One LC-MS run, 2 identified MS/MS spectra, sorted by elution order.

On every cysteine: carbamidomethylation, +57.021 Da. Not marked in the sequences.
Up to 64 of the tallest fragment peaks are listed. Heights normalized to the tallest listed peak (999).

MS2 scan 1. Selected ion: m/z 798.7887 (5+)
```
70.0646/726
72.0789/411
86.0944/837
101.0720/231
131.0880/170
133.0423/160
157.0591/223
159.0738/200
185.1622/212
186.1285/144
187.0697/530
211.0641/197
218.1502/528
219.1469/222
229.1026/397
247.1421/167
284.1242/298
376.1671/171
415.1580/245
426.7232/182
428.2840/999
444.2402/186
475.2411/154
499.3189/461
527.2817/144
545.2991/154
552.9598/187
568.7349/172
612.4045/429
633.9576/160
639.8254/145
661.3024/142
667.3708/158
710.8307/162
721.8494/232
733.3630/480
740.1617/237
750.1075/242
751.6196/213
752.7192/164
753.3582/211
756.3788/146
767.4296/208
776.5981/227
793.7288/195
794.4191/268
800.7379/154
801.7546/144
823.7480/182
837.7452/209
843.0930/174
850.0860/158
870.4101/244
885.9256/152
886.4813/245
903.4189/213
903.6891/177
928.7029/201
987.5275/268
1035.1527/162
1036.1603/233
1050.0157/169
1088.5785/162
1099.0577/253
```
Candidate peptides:
  DAPMFVVGVNEHEYKPELDIVSNASCTTNCLAPLAK (90%)
Chemical formula: C173H273N45O57S3
Theoretical neutral mass: 3988.9009 Da
Mass error: +1.6 ppm
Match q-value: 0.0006
Order not fixed by the main ion series: D1-A2, F5-V6, V7-C26, N29-C30, P33-L34, A35-K36
Labelled peaks:
70.0646	imm(P)
72.0789	imm(V)
86.0944	imm(L/I)
133.0423	imm(C(cam))
159.0738	a2+
187.0697	b2+
218.1502	y2+
284.1242	b3+
376.1671	int(PMF)
415.1580	b4+
428.2840	y4+
499.3189	y5+
612.4045	y6+
661.3024	b6+
886.4813	y8+
987.5275	y9+
1088.5785	y10+

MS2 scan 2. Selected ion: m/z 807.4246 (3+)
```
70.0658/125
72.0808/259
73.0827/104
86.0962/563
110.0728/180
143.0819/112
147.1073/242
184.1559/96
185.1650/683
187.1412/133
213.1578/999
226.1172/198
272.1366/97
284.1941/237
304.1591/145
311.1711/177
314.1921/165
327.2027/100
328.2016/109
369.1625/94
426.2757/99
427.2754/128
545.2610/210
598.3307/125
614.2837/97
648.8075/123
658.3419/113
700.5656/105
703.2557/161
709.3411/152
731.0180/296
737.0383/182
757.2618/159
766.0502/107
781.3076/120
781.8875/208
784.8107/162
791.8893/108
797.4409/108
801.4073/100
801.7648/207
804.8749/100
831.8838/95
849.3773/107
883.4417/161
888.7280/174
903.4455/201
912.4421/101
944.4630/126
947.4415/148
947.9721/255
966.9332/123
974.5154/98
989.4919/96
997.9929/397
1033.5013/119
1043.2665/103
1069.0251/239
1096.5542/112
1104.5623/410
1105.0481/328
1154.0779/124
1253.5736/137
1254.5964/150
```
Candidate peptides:
  LVAAATAQLNTLPFYHSFWNR (90%)
Chemical formula: C114H166N30O29
Theoretical neutral mass: 2419.2437 Da
Mass error: +3.4 ppm
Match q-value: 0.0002
Order not fixed by the main ion series: T6-L12, P13-H16, S17-R21
Labelled peaks:
70.0658	imm(P)
72.0808	imm(V)
86.0962	imm(L/I)
110.0728	imm(H)
143.0819	int(AA)
185.1650	a2+
213.1578	b2+
272.1366	y2-NH3+
284.1941	b3+
426.2757	b5+
709.3411	y5+
801.4073	parent-H2O+++
903.4455	y14-NH3++
989.4919	y16-NH3++
997.9929	y16++
1033.5013	y17++
1069.0251	y18++
1104.5623	y19++
1154.0779	y20++
1253.5736	y9+

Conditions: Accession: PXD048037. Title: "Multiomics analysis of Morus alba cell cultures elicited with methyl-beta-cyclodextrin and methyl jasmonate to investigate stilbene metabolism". The sample was prepared from Morus alba. Conditions of this sample: material: suspension culture cells; extract: total protein, phenol extraction, tryptic digest; time: 48 h. Digestion of the proteins employed trypsin. Instrument: 6550 iFunnel Q-TOF LC/MS, CID.